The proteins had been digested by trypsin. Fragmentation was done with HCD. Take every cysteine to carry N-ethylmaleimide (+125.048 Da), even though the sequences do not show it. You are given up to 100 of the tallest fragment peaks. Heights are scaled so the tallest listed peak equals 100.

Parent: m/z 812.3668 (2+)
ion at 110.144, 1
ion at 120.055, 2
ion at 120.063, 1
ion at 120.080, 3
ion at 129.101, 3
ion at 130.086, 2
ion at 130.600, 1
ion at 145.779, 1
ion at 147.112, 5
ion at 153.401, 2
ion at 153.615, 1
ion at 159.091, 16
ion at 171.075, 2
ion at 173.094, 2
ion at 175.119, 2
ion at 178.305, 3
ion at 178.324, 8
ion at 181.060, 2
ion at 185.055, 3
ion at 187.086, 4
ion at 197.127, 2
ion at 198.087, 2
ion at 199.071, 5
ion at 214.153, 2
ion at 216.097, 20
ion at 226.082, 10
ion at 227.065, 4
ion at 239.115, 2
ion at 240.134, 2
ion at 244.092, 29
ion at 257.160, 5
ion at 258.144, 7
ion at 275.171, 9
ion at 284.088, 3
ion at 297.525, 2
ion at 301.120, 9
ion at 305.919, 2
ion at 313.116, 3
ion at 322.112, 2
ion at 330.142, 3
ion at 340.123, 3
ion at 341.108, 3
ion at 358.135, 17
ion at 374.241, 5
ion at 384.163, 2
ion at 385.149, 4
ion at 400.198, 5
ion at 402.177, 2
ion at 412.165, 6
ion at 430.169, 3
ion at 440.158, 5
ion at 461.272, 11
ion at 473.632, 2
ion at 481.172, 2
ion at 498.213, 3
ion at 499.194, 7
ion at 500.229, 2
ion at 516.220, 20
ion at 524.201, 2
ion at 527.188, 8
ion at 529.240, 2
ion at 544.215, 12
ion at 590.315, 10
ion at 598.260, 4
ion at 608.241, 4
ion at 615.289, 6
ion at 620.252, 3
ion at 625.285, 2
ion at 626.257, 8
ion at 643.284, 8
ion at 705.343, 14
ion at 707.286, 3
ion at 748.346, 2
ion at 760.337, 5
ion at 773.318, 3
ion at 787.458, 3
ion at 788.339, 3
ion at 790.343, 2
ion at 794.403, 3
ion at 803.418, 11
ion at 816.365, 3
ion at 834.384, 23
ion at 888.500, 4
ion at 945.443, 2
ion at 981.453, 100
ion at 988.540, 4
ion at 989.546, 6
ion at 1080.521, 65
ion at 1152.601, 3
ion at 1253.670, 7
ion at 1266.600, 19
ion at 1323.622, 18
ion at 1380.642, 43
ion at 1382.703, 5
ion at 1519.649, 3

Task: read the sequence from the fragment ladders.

Precursor neutral mass is 1622.719 Da (m/z 812.3668, charge state 2+).

y series, reading in from the C-terminus, initial value water plus a proton (19.018):
y1 147.112: +128.094 = K
y2 275.171: +128.059 = Q
y3 374.241: +99.070 = V
y4 461.272: +87.031 = S
y5 590.315: +129.043 = E
y6 705.343: +115.028 = D
y7 834.384: +129.041 = E
y8 981.453: +147.069 = F
y9 1080.521: +99.068 = V
y10 1266.600: +186.079 = W
y11 1323.622: +57.022 = G
y12 1380.642: +57.020 = G
The last y ion falls 243.08 short of MH+, which corresponds to a mass that would fit D + Q, or E + N, or G + W

b series, read from the N-terminus, starting from a proton (1.007):
b2 244.092: +243.085 = a mass that would fit D + Q, or E + N, or G + W
b? 358.135: +114.043 = maybe N, or G + G
b? 544.215: +186.080 = W
b? 643.284: +99.069 = V

Together the steps give [gap 243.085]GGWVFEDESVQK, with each open stretch written as its mass.

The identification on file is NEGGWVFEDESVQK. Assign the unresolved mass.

The gap of 243.085 is NE, calculated 243.086.
Its calculated mass is 1622.721 Da, and the precursor gives 1622.719.

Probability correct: 99%
Fragment assignments:
mz,ion
147.11,y1
275.17,y2
374.24,y3
461.27,y4
590.32,y5
705.34,y6
834.38,y7
981.45,y8
1080.52,y9
1266.60,y10
1323.62,y11
1380.64,y12
244.09,b2
358.14,b4
544.22,b5
643.28,b6
129.10,y1-H2O
130.09,y1-NH3
257.16,y2-H2O
258.14,y2-NH3
226.08,b2-H2O
227.07,b2-NH3
284.09,b3-NH3
340.12,b4-H2O
341.11,b4-NH3
527.19,b5-NH3
626.26,b6-NH3
773.32,b7-NH3
216.10,a2
330.14,a4
516.22,a5
615.29,a6
400.20,internal GGWV
430.17,internal EGGW
120.08,immonium F
159.09,immonium W